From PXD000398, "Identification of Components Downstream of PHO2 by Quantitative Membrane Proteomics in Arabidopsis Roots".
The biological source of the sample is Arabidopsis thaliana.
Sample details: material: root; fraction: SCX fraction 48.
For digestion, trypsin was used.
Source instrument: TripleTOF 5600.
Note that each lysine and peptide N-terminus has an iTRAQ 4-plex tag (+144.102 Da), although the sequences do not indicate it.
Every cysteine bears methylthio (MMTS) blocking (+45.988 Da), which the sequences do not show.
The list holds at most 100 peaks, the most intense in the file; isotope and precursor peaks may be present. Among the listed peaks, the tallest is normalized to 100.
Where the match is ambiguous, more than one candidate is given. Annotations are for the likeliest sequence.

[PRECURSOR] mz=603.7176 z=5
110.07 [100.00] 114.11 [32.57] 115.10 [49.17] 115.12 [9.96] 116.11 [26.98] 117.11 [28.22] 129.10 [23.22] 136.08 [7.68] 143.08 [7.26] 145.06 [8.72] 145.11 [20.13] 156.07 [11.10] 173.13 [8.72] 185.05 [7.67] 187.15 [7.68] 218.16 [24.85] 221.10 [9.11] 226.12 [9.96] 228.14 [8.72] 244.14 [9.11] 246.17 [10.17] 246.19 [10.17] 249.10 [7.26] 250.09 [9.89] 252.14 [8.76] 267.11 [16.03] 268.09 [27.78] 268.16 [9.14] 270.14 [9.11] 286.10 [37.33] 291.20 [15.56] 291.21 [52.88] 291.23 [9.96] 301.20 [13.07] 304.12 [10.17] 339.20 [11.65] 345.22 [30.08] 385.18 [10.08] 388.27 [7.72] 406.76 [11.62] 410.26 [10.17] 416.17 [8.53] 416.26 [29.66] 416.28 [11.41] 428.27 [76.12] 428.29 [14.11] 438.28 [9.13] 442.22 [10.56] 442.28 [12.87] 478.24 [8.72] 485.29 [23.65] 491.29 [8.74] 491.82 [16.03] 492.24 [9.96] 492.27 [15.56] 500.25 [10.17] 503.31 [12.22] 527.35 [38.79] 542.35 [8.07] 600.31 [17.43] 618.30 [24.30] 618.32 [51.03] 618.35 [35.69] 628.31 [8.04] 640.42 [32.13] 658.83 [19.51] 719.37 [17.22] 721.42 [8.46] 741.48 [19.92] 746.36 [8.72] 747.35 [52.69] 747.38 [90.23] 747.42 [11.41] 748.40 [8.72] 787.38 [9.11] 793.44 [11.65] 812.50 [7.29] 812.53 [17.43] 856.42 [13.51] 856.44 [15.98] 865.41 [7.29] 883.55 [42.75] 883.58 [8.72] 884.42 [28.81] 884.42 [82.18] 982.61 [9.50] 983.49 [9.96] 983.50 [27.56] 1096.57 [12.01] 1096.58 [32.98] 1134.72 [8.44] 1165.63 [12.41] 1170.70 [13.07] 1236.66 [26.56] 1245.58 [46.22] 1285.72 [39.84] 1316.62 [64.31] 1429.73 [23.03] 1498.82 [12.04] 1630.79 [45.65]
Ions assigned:
* 291.21 = y1 +K
* 428.27 = y2 +H
* 527.35 = y3 +V
* 640.42 = y4 +L
* 741.48 = y5 +T
* 812.50 = y6 +A
* 406.76 = y6^2+
* 883.55 = y7 +A
* 442.28 = y7^2+
* 982.61 = y8 +V
* 491.82 = y8^2+
* 542.35 = y9^2+ +T
* 1170.70 = y10 +S
* 1285.72 = y11 +D
* 721.42 = y13^2+ +GV
* 1498.82 = y14 +G
* 793.44 = y15^2+ +S
* 345.22 = b2 +TV
* 416.26 = b3 +A
* 503.31 = b4 +S
* 618.32 = b5 +D
* 747.38 = b6 +E
* 884.42 = b7 +H
* 983.50 = b8 +V
* 1096.57 = b9 +I
* 1245.58 = b10 +C
* 1316.62 = b11 +A
* 1429.73 = b12 +L
* 787.38 = b14^2+ +SG
* 1630.79 = b15 +G
* 865.41 = b16^2+ +V
* 410.26 = y2-18
* 485.29 = b4-18
* 856.42 = b16-18^2+
* 218.16 = a1
* 388.27 = a3
* 719.37 = a6
* 600.31 = prec-17^5+
* 143.08 = internal AA
* 267.11 = internal EH
* 286.10 = internal DST-18
* 304.12 = internal DST
* 114.11 = reporter
* 115.10 = reporter
* 115.12 = reporter
* 116.11 = reporter
* 117.11 = reporter
First choice: TVASDEHVICALSGGVDSTVAATLVHK, 0.99
Modified residues: only the fixed ones
Theoretical neutral mass: 3013.5456 Da
Cleavages seen: 25 of 26
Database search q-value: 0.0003
Observed mass: 3013.552 Da
Order taken from the database: T1-V2